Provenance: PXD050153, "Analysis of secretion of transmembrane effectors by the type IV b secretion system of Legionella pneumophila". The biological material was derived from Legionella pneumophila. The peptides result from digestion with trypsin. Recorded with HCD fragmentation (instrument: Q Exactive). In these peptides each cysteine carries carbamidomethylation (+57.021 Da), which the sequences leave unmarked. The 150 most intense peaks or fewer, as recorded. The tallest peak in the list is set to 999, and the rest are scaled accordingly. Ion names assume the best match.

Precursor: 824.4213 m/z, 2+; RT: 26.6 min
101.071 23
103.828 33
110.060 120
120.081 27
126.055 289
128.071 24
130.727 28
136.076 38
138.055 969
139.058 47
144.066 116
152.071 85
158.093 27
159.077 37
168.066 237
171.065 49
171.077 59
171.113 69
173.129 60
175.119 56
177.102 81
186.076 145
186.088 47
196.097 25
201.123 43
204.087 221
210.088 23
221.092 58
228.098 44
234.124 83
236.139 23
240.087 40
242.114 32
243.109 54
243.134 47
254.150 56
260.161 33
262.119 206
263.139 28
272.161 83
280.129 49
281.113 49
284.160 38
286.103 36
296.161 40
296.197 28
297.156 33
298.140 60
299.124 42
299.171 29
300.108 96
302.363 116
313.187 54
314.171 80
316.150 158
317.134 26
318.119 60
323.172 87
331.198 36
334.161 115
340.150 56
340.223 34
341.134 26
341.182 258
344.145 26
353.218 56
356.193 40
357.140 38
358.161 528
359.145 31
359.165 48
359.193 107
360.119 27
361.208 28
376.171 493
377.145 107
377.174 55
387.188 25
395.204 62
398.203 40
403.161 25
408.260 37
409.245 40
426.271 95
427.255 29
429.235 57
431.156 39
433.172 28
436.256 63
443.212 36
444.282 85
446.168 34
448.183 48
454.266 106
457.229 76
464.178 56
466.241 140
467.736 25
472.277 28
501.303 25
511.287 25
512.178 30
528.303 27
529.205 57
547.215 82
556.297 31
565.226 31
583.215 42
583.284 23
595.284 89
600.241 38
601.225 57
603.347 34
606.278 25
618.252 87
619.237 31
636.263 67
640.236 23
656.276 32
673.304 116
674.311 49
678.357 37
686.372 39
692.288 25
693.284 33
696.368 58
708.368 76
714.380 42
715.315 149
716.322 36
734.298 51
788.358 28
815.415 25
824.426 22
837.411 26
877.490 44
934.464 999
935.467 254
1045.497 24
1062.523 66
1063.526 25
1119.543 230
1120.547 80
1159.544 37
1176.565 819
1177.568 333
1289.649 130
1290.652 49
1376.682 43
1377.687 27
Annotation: 101.071 Q immonium, 136.076 Y immonium, 158.093 y1-NH3, 171.113 b2, 175.119 y1, 243.109 GGQ internal, 254.150 b3-H2O, 272.161 b3, 296.161 LEA-H2O internal, 314.171 LEA internal, 331.198 a4, 341.182 b4-H2O, 356.193 IGGQ internal, 359.193 b4, 395.204 y3, 443.212 ELEA internal, 444.282 a5, 454.266 b5-H2O, 466.241 y4, 467.736 y8++, 472.277 b5, 511.287 b6-H2O, 595.284 y5, 696.368 b8-H2O, 708.368 y6, 714.380 b8, 815.415 prec-H2O++, 824.426 prec++, 837.411 y7, 934.464 y8, 935.467 y8 isotope, 1045.497 y9-NH3, 1062.523 y9, 1063.526 y9 isotope, 1119.543 y10, 1120.547 y10 isotope, 1159.544 y11-NH3, 1176.565 y11, 1177.568 y11 isotope, 1289.649 y12, 1290.652 y12 isotope, 1376.682 y13, 1377.687 y13 isotope
Proposed peptide: IGTSIGGQPELEAGYR [99%]
Calculated monoisotopic mass: 1646.8264 Da
Cleavages seen: 13 of 15
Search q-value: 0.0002
Specificity: one end was not made by the enzyme